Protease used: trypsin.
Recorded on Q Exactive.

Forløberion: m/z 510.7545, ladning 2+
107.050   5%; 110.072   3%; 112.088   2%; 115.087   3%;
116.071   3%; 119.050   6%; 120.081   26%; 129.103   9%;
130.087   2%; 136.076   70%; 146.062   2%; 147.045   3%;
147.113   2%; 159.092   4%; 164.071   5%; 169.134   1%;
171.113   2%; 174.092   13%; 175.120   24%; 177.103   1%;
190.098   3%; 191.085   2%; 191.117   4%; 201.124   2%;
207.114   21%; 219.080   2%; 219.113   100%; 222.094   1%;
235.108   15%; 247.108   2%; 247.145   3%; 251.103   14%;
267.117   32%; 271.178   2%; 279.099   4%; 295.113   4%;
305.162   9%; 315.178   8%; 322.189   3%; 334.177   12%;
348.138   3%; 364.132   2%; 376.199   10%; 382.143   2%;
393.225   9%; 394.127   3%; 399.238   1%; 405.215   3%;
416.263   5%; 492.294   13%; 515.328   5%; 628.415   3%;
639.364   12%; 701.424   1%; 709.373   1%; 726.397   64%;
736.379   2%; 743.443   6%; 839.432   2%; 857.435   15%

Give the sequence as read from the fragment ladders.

The precursor m/z of 510.7545 at charge 2+ translates to a neutral mass of 1019.494 Da.

Here is the y series, read from the C-terminus and starting from water plus a proton (19.018):
y1 175.120: +156.102 = R
y2 322.189: +147.069 = F
y3 393.225: +71.036 = A
y4 492.294: +99.069 = V
y5 639.364: +147.070 = F
y6 726.397: +87.033 = S
y7 857.435: +131.038 = M
How far from the last y ion to MH+? 163.07 = Y

b series, N-terminal end first, starting from the mass of a proton (1.007):
b2 295.113: +294.106 = a mass that would fit F + M(+15.99), or M + Y
b3 382.143: +87.030 = S

With a calculated mass of 1019.490 Da, YMSFVAFR is the matched peptide.

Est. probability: 0.99
Ions assigned:
internal AF: 219.113
imm(Y): 136.076
y6: 726.397
a2: 267.117
imm(F): 120.081
y1: 175.120
internal SF-28: 207.114
y7: 857.435
internal SF: 235.108
y4: 492.294
y5: 639.364
internal SFV: 334.177
y3-17: 376.199
y2-17: 305.162
y3: 393.225
b2: 295.113
internal AF-28: 191.117
internal SFVA: 405.215
y2: 322.189
internal FV: 247.145
internal VA: 171.113
imm(R-17): 112.088
b3-18: 364.132
y7-18: 839.432
internal MS: 219.080
b3: 382.143
internal MS-28: 191.085
y6-17: 709.373